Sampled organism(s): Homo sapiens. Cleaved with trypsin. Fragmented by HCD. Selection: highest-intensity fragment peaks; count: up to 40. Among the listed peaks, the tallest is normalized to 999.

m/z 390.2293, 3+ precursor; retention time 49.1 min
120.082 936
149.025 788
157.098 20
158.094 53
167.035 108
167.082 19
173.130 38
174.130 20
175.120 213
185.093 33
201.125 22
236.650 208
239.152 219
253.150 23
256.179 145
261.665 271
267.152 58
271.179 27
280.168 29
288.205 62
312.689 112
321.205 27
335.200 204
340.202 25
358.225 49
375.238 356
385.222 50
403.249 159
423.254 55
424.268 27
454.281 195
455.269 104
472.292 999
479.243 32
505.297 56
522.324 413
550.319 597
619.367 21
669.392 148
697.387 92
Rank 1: VRFFFPSLR [almost certain, 99%]
Mods: none; Explained intensity: 73%; Protein: Melanoma-associated antigen 1 (MAGEA1, P43355); Observed mass: 1167.666 Da
Peak assignments:
472.29,y4
120.08,F immonium
550.32,b4
522.32,a4
375.24,y3
239.15,b2-17
175.12,y1
236.65,y4^2+
454.28,y4-18
403.25,b3
669.39,a5
256.18,b2
455.27,y4-17
697.39,b5
288.21,y2
267.15,b4-17^2+
158.09,y1-17
173.13,internal SL-28
185.09,internal PS
271.18,y2-17
201.13,internal SL
619.37,y5
157.10,internal PS-28
167.08,internal PS-18